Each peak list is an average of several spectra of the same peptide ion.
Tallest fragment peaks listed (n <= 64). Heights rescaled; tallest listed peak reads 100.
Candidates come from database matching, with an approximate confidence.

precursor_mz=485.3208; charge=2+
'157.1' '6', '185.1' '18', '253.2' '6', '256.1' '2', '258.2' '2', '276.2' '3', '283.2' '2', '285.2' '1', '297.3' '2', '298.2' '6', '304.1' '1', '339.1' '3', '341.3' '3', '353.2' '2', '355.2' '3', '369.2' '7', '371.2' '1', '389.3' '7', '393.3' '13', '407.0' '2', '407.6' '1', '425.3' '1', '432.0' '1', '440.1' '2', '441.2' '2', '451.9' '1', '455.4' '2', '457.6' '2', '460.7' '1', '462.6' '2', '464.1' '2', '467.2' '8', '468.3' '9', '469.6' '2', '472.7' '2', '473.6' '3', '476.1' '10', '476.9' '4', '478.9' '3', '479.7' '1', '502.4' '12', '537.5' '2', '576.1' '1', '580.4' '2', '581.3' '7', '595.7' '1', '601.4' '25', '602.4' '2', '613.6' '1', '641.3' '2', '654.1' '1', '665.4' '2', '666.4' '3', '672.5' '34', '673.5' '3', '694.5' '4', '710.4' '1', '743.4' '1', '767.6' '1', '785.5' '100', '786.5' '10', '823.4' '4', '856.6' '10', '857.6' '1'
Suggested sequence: IALAVLLEK
ID confidence: very high, 99%
Formula: C46H84N10O12; Calculated mass: 968.6270 Da; Explained intensity: 77%; Stretches of unproven order: none
Interpreted peaks:
157.1 a2
185.1 b2
276.2 y2
298.2 b3
341.3 a4
369.2 b4
389.3 y3
393.3 y7++
468.3 b5
476.1 precursor-H2O++
502.4 y4
581.3 b6
601.4 y5
602.4 y5 M+1
672.5 y6
673.5 y6 M+1
694.5 b7
785.5 y7
786.5 y7 M+1
823.4 b8
856.6 y8
857.6 y8 M+1

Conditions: This sample is of Schizosaccharomyces pombe origin. Fragmentation was carried out by CID. Fragments were measured at unit resolution, so match them within 0.5 m/z.